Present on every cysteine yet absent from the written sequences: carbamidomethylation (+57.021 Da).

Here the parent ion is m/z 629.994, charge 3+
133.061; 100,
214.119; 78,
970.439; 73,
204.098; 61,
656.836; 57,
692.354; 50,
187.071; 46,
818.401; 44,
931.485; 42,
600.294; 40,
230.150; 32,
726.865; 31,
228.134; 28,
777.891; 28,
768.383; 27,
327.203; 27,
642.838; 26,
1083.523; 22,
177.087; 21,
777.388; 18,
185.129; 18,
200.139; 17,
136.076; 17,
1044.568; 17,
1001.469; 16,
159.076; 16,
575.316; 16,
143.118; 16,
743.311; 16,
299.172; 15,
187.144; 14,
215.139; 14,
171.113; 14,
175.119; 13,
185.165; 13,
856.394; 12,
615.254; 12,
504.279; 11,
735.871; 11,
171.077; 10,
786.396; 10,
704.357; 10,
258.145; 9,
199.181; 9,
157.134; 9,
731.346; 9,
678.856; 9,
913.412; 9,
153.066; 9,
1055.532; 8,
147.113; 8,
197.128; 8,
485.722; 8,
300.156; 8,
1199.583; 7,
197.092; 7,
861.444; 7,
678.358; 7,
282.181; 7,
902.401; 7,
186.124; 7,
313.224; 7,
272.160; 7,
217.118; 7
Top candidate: TKDSFGHAQLGGLASTLAN
Match confidence: 0.99
Next best: n/a
PTMs: none; Molecular formula: C81H130N24O28; Calculated monoisotopic mass: 1886.9486 Da; Share of listed intensity explained: 42%; Cleavages seen: 9 of 18; Source protein: Pyrophosphate--fructose 6-phosphate 1-phosphotransferase (pfp, A3DCA6); Cleavage: one end was not made by the enzyme
Peak annotations:
133.061; 100 y1,
214.119; 78 n/a,
970.439; 73 n/a,
204.098; 61 y2,
656.836; 57 b13++,
692.354; 50 b14++,
187.071; 46 y2-NH3,
818.401; 44 n/a,
931.485; 42 n/a,
600.294; 40 b12++,
230.150; 32 b2,
726.865; 31 b15-H2O++,
228.134; 28 int LGG,
777.891; 28 b16-H2O++ iso1,
768.383; 27 n/a,
327.203; 27 n/a,
642.838; 26 n/a,
1083.523; 22 n/a,
177.087; 21 n/a,
777.388; 18 b16-H2O++,
185.129; 18 n/a,
200.139; 17 n/a,
136.076; 17 n/a,
1044.568; 17 y11,
1001.469; 16 n/a,
159.076; 16 n/a,
575.316; 16 n/a,
143.118; 16 n/a,
743.311; 16 n/a,
299.172; 15 y3-H2O,
187.144; 14 n/a,
215.139; 14 n/a,
171.113; 14 n/a,
175.119; 13 n/a,
185.165; 13 n/a,
856.394; 12 n/a,
615.254; 12 n/a,
504.279; 11 n/a,
735.871; 11 b15++,
171.077; 10 n/a,
786.396; 10 b16++,
704.357; 10 n/a,
258.145; 9 n/a,
199.181; 9 n/a,
157.134; 9 n/a,
731.346; 9 n/a,
678.856; 9 n/a,
913.412; 9 n/a,
153.066; 9 n/a,
1055.532; 8 n/a,
147.113; 8 n/a,
197.128; 8 n/a,
485.722; 8 n/a,
300.156; 8 y3-NH3,
1199.583; 7 b12,
197.092; 7 n/a,
861.444; 7 n/a,
678.358; 7 n/a,
282.181; 7 n/a,
902.401; 7 n/a,
186.124; 7 n/a,
313.224; 7 n/a,
272.160; 7 int LAS,
217.118; 7 n/a

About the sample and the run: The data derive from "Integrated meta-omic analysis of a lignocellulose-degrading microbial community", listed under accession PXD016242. The protease here was trypsin. The instrument was Q Exactive, and the fragmentation method was HCD.